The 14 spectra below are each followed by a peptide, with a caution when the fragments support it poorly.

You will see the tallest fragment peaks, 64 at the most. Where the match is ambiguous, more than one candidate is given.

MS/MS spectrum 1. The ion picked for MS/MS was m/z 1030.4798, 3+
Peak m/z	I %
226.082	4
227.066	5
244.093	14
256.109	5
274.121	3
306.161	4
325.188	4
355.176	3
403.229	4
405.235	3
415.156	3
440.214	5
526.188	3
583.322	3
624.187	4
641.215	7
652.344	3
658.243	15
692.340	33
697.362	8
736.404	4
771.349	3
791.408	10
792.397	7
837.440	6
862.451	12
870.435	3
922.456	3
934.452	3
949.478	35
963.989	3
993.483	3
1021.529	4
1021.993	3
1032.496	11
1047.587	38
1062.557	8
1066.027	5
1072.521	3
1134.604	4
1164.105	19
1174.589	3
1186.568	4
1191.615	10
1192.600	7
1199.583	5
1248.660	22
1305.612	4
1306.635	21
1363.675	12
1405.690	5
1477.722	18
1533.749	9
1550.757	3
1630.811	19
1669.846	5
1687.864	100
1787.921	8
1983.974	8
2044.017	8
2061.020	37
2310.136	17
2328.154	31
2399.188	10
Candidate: DQNDNAPVFGVM[Carbamidomethyl]NPGAVDELSAVGTEVMR
How sure: long shot
Fragment matches: 226.082 -> b2-H2O | 227.066 -> b2-NH3 | 244.093 -> b2 | 306.161 -> y2 | 325.188 -> int(PGAV) | 405.235 -> y3 | 415.156 -> int(NDNA) | 440.214 -> int(PGAVD) | 641.215 -> b6-NH3 | 658.243 -> b6 | 692.340 -> y6 | 791.408 -> y7 | 862.451 -> y8 | 949.478 -> y9 | 1062.557 -> y10 | 1174.589 -> y11-NH3 | 1191.615 -> y11 | 1306.635 -> y12 | 1405.690 -> y13 | 1533.749 -> y15 | 1630.811 -> y16

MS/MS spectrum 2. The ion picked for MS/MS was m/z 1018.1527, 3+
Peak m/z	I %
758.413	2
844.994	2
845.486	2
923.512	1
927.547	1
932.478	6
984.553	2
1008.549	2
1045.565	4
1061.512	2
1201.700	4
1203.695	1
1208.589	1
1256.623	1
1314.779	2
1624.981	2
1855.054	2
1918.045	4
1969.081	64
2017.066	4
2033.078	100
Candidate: ENAFSLGHTLWINTEEFEDLDEITAR via the M+2 peak
How sure: toss-up
Fragment matches: 932.478 -> y8 | 1061.512 -> y9 | 1208.589 -> y10 | 1256.623 -> b11

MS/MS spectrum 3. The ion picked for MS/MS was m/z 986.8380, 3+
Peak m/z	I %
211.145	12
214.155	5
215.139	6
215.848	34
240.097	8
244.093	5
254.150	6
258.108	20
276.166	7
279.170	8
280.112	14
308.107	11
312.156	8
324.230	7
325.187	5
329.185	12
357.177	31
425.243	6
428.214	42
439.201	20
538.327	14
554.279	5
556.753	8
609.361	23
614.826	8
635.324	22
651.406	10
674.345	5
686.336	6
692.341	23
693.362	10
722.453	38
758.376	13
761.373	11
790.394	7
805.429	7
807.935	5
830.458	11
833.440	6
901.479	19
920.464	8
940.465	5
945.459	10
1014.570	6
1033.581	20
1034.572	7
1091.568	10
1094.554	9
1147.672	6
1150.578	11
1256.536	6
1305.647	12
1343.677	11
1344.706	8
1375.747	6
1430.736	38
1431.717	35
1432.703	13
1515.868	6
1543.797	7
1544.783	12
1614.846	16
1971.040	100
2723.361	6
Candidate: LPIVDIAPVDIGGSDQEFGIDIGPVC[Carbamidomethyl]FL via the M+2 peak
How sure: very likely
Fragment matches: 211.145 -> b2 | 254.150 -> int(GPV) | 279.170 -> y2 | 312.156 -> int(PVD) | 324.230 -> b3 | 425.243 -> int(PIVD) | 439.201 -> y3 | 538.327 -> b5 | 609.361 -> int(PIVDIA) | 635.324 -> y5 | 651.406 -> b6 | 692.341 -> y6 | 722.453 -> b7 | 805.429 -> y7 | 920.464 -> y8 | 1033.581 -> b10

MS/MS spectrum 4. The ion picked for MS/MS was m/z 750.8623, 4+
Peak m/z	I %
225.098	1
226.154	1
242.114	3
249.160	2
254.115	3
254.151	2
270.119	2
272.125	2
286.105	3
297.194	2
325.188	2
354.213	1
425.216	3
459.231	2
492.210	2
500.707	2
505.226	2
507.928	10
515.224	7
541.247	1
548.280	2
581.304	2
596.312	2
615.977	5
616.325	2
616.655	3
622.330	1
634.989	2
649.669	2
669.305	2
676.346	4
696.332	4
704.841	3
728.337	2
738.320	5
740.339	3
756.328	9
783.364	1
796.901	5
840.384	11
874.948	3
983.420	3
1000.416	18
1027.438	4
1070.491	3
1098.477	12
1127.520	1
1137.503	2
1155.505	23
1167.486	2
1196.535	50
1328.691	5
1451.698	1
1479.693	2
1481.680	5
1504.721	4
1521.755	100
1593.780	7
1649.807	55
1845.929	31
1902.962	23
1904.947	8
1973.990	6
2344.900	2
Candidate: GDRGEPGSP[Oxidation]GTAGPVGAP[Oxidation]GPNGPSGAVGRP[Oxidation]GNR
How sure: long shot
Fragment matches: 242.114 -> int(PGS) | 254.115 -> int(P[Oxidation]GT-H2O) | 254.151 -> int(GPV) | 272.125 -> int(P[Oxidation]GT) | 325.188 -> int(AGPV) | 459.231 -> y4 | 505.226 -> b11-H2O++ | 507.928 -> y16+++ | 515.224 -> b5 | 615.977 -> y20+++ | 634.989 -> y21+++ | 669.305 -> b7 | 676.346 -> y14++ | 696.332 -> y15-NH3++ | 728.337 -> a8 | 738.320 -> b8-H2O | 740.339 -> b17++ | 756.328 -> b8 | 796.901 -> y17++ | 874.948 -> y19++ | 1027.438 -> b11 | 1070.491 -> a12 | 1098.477 -> b12 | 1137.503 -> b13-H2O | 1155.505 -> b13 | 1451.698 -> a17 | 1479.693 -> b17 | 1504.721 -> y16-NH3 | 1521.755 -> y16 | 1649.807 -> y18 | 1845.929 -> y20 | 1902.962 -> y21 | 1973.990 -> y22

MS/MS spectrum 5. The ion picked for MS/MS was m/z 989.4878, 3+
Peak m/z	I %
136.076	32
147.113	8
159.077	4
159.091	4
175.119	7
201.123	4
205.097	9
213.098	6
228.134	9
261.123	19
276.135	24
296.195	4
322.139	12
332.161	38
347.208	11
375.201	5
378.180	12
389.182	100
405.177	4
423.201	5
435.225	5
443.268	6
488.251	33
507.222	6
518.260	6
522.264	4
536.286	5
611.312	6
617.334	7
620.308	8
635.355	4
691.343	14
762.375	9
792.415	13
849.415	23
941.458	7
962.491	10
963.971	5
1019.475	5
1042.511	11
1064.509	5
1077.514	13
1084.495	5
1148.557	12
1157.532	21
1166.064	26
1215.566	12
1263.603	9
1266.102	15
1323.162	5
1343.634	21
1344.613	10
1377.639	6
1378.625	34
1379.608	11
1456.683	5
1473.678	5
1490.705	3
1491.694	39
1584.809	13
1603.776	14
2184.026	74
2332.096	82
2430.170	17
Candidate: TGYLTVFGAENNDSAALTQIYEEFRR via the M+1 peak
How sure: very likely
Fragment matches: 136.076 -> Imm-Y | 159.077 -> b2 | 175.119 -> y1 | 276.135 -> int(FGA) | 322.139 -> b3 | 375.201 -> int(VFGA) | 405.177 -> int(FGAE) | 435.225 -> b4 | 518.260 -> b5-H2O | 617.334 -> b6-H2O | 792.415 -> y13++ | 963.971 -> y16++ | 1019.475 -> y17-H2O++ | 1157.532 -> y20-NH3++ | 1166.064 -> y20++ | 1215.566 -> y21++ | 1266.102 -> y22++ | 2184.026 -> y19 | 2430.170 -> y21

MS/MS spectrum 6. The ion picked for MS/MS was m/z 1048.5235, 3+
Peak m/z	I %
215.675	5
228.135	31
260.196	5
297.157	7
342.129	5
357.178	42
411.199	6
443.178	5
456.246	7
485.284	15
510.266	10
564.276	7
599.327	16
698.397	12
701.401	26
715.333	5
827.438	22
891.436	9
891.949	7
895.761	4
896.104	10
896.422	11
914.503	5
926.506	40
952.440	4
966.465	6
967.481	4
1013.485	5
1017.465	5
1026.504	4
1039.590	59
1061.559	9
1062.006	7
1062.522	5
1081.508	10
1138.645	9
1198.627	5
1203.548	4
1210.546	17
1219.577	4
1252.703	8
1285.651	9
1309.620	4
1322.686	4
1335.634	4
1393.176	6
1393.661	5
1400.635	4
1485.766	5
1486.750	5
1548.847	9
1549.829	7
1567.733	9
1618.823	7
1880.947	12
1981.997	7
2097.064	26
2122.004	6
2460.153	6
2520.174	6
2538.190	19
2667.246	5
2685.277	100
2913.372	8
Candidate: NIEVPETHVATFEC[Carbamidomethyl]EVSHFNVPSAWLK via the M+3 peak
How sure: very likely
Fragment matches: 228.135 -> b2 | 260.196 -> y2 | 357.178 -> b3 | 456.246 -> b4 | 510.266 -> b9++ | 564.276 -> int(PETHV) | 701.401 -> y6 | 914.503 -> y8 | 966.465 -> y16-H2O++ | 1017.465 -> y17-NH3++ | 1061.559 -> y9 | 1198.627 -> y10 | 1285.651 -> y11 | 2122.004 -> y18 | 2520.174 -> b22-NH3 | 2667.246 -> y23-H2O | 2685.277 -> y23 | 2913.372 -> y25

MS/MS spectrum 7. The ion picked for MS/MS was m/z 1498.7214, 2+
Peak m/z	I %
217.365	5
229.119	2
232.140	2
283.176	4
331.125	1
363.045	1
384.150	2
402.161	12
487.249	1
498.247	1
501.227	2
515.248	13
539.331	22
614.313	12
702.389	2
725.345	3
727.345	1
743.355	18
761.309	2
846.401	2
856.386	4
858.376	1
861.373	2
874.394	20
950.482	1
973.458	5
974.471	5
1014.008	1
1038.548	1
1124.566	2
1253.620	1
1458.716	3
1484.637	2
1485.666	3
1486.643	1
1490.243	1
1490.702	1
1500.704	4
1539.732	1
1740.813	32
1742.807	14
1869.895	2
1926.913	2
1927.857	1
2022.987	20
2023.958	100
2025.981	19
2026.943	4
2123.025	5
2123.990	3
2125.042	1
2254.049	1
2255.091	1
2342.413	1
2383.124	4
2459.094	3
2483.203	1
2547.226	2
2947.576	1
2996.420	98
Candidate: SGDAAIVEMVPGKPMC[Carbamidomethyl]VESFSTYPPLGR via the M+1 peak
How sure: very likely
Fragment matches: 232.140 -> y2 | 283.176 -> int(PGK) | 331.125 -> b4 | 384.150 -> b5-H2O | 402.161 -> b5 | 487.249 -> a6 | 515.248 -> b6 | 539.331 -> y5 | 614.313 -> b7 | 702.389 -> y6 | 725.345 -> b8-H2O | 743.355 -> b8 | 846.401 -> a9 | 856.386 -> b9-H2O | 874.394 -> b9 | 973.458 -> b10 | 1124.566 -> y10 | 1253.620 -> y11 | 1740.813 -> y15 | 1742.807 -> b17 | 2022.987 -> y18

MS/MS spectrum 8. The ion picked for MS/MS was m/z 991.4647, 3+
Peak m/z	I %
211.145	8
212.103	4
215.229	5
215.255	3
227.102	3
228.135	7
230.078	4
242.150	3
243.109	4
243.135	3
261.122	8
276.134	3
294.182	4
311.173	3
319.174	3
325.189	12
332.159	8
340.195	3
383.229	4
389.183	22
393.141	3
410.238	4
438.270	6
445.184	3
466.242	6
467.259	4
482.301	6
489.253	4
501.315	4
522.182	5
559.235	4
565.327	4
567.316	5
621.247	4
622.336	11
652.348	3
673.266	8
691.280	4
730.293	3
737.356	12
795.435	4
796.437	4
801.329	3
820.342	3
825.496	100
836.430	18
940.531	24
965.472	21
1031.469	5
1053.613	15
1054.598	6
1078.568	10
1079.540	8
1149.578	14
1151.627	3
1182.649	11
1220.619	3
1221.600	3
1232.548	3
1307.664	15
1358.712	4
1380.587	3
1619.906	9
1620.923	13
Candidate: DNYEVSC[Carbamidomethyl]PELDELVSAALEVDGVFGSR via the M+2 peak
How sure: near certain
Fragment matches: 230.078 -> b2 | 319.174 -> y3 | 393.141 -> b3 | 466.242 -> y4 | 522.182 -> b4 | 621.247 -> b5 | 622.336 -> y6 | 737.356 -> y7 | 836.430 -> y8 | 965.472 -> y9 | 1078.568 -> y10 | 1149.578 -> y11 | 1220.619 -> y12 | 1307.664 -> y13

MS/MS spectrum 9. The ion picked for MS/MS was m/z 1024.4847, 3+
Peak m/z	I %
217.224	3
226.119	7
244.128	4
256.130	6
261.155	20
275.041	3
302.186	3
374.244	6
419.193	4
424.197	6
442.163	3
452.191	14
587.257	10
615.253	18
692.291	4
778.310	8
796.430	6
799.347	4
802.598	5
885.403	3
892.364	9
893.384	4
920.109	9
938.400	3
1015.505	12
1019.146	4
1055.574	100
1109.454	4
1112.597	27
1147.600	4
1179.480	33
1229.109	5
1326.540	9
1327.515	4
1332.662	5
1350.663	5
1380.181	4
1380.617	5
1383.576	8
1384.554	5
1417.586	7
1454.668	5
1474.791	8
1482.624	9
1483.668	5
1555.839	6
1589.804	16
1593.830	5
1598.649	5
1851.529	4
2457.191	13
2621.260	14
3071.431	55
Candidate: DAQHYYNSEAFGVDFSK[Carbamidomethyl]PEIAAAEINK
How sure: long shot
Fragment matches: 244.128 -> y2-NH3 | 261.155 -> y2 | 374.244 -> y3 | 419.193 -> int(FGVD) | 424.197 -> a4 | 452.191 -> b4 | 587.257 -> a5 | 615.253 -> b5 | 692.291 -> b12++ | 778.310 -> b6 | 799.347 -> b14++ | 892.364 -> b7 | 1055.574 -> y10 | 1179.480 -> b10 | 1229.109 -> y22++ | 1326.540 -> b11 | 1383.576 -> b12 | 1454.668 -> b26-NH3++ | 1474.791 -> y13 | 1482.624 -> b13 | 1589.804 -> y14 | 2457.191 -> y22 | 3071.431 -> prec

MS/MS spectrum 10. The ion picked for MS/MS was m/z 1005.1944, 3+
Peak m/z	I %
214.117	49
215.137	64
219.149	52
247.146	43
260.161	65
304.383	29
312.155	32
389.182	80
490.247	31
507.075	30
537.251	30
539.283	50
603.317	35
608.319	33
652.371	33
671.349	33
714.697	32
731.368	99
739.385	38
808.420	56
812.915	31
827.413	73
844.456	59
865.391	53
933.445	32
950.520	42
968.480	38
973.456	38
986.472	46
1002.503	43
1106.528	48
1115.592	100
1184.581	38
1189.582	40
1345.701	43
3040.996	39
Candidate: VFELNQITGLSIYNDVTLSTVNVETLQ via the M+3 peak
How sure: very likely
Fragment matches: 219.149 -> a2 | 247.146 -> b2 | 260.161 -> y2 | 490.247 -> y4 | 603.317 -> b5 | 731.368 -> b6 | 827.413 -> b7-NH3 | 844.456 -> b7 | 1115.592 -> b10

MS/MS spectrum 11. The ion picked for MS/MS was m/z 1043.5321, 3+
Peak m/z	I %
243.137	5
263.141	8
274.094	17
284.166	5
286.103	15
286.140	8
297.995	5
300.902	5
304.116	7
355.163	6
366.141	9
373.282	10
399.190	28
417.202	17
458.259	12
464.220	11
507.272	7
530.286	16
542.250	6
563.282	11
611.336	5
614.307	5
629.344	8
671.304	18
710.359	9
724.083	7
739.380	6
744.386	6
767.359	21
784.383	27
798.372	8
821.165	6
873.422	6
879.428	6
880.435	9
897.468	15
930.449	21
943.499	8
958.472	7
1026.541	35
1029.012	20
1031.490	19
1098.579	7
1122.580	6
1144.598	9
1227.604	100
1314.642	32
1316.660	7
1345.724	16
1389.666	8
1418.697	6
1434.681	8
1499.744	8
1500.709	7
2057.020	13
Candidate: DTSILVQWKPPVYTGQSPVTGYFVDMAK via the M+1 peak
How sure: near certain
Fragment matches: 263.141 -> int(VY) | 286.103 -> b3-H2O | 304.116 -> b3 | 399.190 -> b4-H2O | 417.202 -> b4 | 464.220 -> y4 | 530.286 -> b5 | 563.282 -> y5 | 611.336 -> b6-H2O | 614.307 -> y11++ | 629.344 -> b6 | 710.359 -> y6 | 873.422 -> y7 | 930.449 -> y8 | 943.499 -> b8 | 1029.012 -> y19++ | 1031.490 -> y9 | 1227.604 -> y11 | 1314.642 -> y12 | 1499.744 -> y14 | 2057.020 -> y19

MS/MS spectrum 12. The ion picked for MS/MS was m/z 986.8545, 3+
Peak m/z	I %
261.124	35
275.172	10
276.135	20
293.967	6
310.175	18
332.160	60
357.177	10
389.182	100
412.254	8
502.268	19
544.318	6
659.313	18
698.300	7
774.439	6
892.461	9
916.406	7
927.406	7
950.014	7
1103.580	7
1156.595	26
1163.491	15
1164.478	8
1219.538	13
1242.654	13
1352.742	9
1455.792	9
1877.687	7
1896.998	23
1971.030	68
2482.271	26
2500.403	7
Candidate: TVFQGLSQEALSAC[Carbamidomethyl]IQSLLHASDIIQK via the M+1 peak
How sure: very likely
Fragment matches: 275.172 -> y2 | 774.439 -> y7 | 892.461 -> y16++ | 1156.595 -> y21++ | 1352.742 -> y12 | 1896.998 -> y17 | 2482.271 -> y23

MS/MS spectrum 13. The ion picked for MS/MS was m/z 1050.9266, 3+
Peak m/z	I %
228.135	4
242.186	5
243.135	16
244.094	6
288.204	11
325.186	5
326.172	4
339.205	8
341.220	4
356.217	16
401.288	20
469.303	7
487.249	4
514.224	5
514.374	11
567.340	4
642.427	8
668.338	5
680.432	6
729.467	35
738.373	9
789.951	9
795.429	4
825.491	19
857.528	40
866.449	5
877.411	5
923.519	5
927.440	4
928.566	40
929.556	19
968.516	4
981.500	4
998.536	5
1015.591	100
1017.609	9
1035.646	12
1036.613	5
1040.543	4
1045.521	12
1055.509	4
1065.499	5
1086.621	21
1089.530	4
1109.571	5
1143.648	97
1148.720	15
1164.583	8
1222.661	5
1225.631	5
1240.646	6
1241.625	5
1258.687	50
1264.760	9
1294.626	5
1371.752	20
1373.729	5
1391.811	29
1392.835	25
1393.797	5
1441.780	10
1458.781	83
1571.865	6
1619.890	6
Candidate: ELLLKPDLLLDQWLSLDGASAQSQILLR via the M+2 peak
How sure: near certain
Fragment matches: 242.186 -> int(LK) | 243.135 -> b2 | 244.094 -> int(DQ) | 288.204 -> y2 | 326.172 -> int(PDL) | 356.217 -> b3 | 401.288 -> y3 | 469.303 -> b4 | 514.374 -> y4 | 642.427 -> y5 | 729.467 -> y6 | 857.528 -> y7 | 928.566 -> y8 | 1015.591 -> y9 | 1035.646 -> b9 | 1086.621 -> y10 | 1143.648 -> y11 | 1148.720 -> b10 | 1240.646 -> y12-H2O | 1241.625 -> y12-NH3 | 1258.687 -> y12 | 1371.752 -> y13 | 1391.811 -> b12 | 1441.780 -> y14-NH3 | 1458.781 -> y14 | 1571.865 -> y15

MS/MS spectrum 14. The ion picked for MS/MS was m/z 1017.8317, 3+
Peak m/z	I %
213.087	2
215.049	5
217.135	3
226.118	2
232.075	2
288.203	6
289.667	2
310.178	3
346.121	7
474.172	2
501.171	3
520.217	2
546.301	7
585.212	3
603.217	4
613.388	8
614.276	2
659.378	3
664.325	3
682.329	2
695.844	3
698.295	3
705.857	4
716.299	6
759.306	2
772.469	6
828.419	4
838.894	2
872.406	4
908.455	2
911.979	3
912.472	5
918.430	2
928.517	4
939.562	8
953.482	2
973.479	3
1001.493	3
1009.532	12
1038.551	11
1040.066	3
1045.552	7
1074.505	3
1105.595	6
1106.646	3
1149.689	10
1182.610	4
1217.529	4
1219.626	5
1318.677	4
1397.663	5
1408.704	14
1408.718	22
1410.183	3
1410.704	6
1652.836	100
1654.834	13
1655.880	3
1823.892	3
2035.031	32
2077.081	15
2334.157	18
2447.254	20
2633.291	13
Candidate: AC[Carbamidomethyl]GGAGEIEEGPVGIPFPEHSADLLGSLNR via the M+2 peak
How sure: near certain
Fragment matches: 232.075 -> b2 | 346.121 -> b4 | 474.172 -> b6 | 546.301 -> y5 | 585.212 -> b7-H2O | 603.217 -> b7 | 659.378 -> y6 | 695.844 -> y13-H2O++ | 698.295 -> b8-H2O | 716.299 -> b8 | 772.469 -> y7 | 911.979 -> y17++ | 1038.551 -> y20++ | 1045.552 -> y10 | 1182.610 -> y11 | 1397.663 -> b15 | 1408.718 -> y13 | 1652.836 -> y15 | 2334.157 -> y22 | 2447.254 -> y23 | 2633.291 -> y25

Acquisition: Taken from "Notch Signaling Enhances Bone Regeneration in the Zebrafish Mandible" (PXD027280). The origin of the sample is Danio rerio. The protein sample was treated with trypsin for digestion. The experiment used Q Exactive HF as its mass spectrometer. Note that fragments of known charge are reported as if singly charged.